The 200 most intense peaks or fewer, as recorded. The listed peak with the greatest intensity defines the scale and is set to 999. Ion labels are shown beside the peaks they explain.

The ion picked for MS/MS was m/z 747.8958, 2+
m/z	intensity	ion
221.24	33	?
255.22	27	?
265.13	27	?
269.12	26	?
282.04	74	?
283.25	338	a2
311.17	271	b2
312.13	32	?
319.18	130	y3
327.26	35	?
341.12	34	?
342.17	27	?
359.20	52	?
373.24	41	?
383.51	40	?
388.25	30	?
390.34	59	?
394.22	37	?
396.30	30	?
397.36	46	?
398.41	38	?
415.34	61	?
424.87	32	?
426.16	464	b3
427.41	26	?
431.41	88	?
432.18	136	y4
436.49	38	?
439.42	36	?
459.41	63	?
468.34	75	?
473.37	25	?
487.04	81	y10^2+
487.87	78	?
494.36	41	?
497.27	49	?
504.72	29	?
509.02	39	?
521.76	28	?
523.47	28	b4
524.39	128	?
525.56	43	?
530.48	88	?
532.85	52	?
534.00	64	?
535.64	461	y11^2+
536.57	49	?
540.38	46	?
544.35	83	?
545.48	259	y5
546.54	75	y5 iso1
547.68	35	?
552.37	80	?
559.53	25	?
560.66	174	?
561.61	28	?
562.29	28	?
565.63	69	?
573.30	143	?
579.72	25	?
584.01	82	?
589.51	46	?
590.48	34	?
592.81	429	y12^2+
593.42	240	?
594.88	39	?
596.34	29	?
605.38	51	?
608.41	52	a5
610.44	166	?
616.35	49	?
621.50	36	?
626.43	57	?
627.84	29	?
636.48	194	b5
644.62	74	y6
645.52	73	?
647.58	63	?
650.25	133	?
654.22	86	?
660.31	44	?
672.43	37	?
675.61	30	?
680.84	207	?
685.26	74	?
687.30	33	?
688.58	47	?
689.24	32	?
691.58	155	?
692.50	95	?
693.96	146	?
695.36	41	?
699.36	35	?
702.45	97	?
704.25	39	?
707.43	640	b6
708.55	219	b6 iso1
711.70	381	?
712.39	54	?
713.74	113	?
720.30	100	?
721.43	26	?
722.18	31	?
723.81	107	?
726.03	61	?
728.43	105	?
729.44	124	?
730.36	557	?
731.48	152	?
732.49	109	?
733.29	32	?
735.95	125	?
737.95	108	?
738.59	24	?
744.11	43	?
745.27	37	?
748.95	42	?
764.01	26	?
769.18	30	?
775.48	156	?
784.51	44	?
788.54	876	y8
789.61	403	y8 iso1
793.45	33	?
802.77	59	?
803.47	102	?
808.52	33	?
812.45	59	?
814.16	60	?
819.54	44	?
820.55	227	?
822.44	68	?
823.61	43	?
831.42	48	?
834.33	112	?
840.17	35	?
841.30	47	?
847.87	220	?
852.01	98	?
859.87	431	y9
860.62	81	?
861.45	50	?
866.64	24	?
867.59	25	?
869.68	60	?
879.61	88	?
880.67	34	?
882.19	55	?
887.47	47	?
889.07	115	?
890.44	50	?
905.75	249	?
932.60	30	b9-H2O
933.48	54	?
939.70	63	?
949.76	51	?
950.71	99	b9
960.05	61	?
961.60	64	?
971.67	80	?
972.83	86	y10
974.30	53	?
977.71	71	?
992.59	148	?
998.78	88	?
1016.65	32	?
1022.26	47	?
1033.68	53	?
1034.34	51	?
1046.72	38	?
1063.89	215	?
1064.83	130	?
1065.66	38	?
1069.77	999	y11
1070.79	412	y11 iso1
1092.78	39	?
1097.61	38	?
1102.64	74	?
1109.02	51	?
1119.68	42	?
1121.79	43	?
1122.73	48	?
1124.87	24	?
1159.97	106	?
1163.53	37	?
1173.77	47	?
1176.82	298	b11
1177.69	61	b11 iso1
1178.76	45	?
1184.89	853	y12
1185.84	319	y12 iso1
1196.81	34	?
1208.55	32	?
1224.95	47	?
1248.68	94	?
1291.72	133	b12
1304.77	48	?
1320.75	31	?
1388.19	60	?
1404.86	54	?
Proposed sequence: FYDPLAGSVLIDGK (secure, 99%)
Elemental formula: C70H107N15O21
Matched intensity: 43%
Residues whose order the peaks leave open: F1-Y2, G7-S8, G13-K14

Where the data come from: Sample organism: Canis lupus familiaris. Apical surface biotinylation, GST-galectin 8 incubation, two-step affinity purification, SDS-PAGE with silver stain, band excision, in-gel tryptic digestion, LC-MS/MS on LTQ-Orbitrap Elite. Sample details: treatment: GST-galectin 8 pull-down; extract: apical biotinylation and two-step affinity purification. Digested with trypsin. Spectra from LTQ Orbitrap Elite, fragmentation method CID. Expect fragment mass errors of up to 0.5 m/z.